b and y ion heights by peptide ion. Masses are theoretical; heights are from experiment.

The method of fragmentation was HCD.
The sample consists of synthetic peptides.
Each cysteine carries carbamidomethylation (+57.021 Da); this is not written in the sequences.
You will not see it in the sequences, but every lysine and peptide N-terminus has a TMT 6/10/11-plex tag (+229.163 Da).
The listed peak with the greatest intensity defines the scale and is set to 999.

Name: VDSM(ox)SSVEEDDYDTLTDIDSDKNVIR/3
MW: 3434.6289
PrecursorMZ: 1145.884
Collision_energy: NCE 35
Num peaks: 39
175.119 400 y1
288.203 90 y2
329.239 260 b1
387.271 60 y3
429.790 999 y5^2
444.266 529 b2
487.303 50 y6^2
501.314 120 y4
530.819 849 y7^2
588.333 70 y8^2
644.875 829 y9^2
678.333 100 b4
702.388 80 y10^2
752.912 130 y11^2
765.365 50 b5
809.454 100 y12^2
852.397 170 b6
858.572 330 y5
859.978 529 y13^2
917.491 90 y14^2
951.465 220 b7
973.599 50 y6
999.023 320 y15^2
1056.536 180 y16^2
1060.631 370 y7
1080.508 140 b8
1175.658 270 y8
1178.571 100 y18^2
1209.551 50 b9
1288.742 260 y9
1324.578 70 b10
1336.143 70 y21^2
1379.659 60 y22^2
1403.769 240 y10
1439.604 160 b11
1504.817 370 y11
1617.901 120 y12
1718.949 100 y13
1833.976 50 y14

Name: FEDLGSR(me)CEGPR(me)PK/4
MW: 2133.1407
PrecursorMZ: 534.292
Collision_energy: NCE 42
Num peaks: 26
237.168 130 y2^2
370.753 40 y4^2
376.276 220 y1
377.239 110 b1
399.263 470 y5^2
448.585 10 y9^3
463.785 80 y6^2
467.592 20 y10^3
473.328 699 y2
505.287 649 y11^3
506.281 220 b2
524.785 40 b7^2
543.630 40 y12^3
543.800 300 y7^2
554.614 40 b12^3
586.644 50 y13^3
586.965 20 b13^3
604.800 40 b8^2
621.308 999 b3
669.321 160 b9^2
697.832 170 b10^2
734.392 80 b4
746.359 30 b11^2
791.414 100 b5
878.446 40 b6
879.462 30 y13^2

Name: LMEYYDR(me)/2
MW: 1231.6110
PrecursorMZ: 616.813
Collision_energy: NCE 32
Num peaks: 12
189.135 999 y1
304.162 30 y2
343.254 240 b1
467.225 30 y3
474.295 110 b2
603.337 280 b3
630.288 150 y4
759.331 70 y5
766.401 200 b4
890.371 200 y6
929.464 90 b5
1044.491 460 b6

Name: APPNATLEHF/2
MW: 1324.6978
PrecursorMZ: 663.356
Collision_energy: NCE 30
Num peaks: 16
301.207 450 b1
303.145 999 y2
398.260 50 b2
432.188 180 y3
513.256 70 y9^2
545.272 50 y4
580.817 509 b9^2
609.356 80 b4
646.320 40 y5
680.393 130 b5
717.357 20 y6
781.441 230 b6
894.525 190 b7
928.452 20 y8
1023.567 669 b8
1025.505 180 y9

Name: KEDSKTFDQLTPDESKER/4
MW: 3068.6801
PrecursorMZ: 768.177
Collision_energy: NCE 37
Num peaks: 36
175.119 300 y1
294.218 30 b1^2
304.162 20 y2
331.213 20 y3^2
358.739 20 b2^2
374.729 250 y4^2
416.252 220 b3^2
439.251 999 y5^2
496.764 20 y6^2
545.291 310 y7^2
546.982 360 b8^3
587.428 70 b1
589.668 380 b9^3
595.814 100 y8^2
627.363 180 b10^3
638.397 90 b5^2
652.356 50 y9^2
661.045 140 b11^3
716.386 290 y10^2
747.071 380 y15^3
748.451 100 y4
773.899 30 y11^2
785.413 30 y16^3
819.969 579 b8^2
828.427 30 y17^3
831.498 360 b3
847.433 30 y12^2
877.494 110 y5
883.998 160 b9^2
940.540 80 b10^2
965.863 160 b17^3
991.064 70 b11^2
1089.574 290 y7
1097.104 140 b13^2
1120.102 40 y15^2
1190.621 60 y8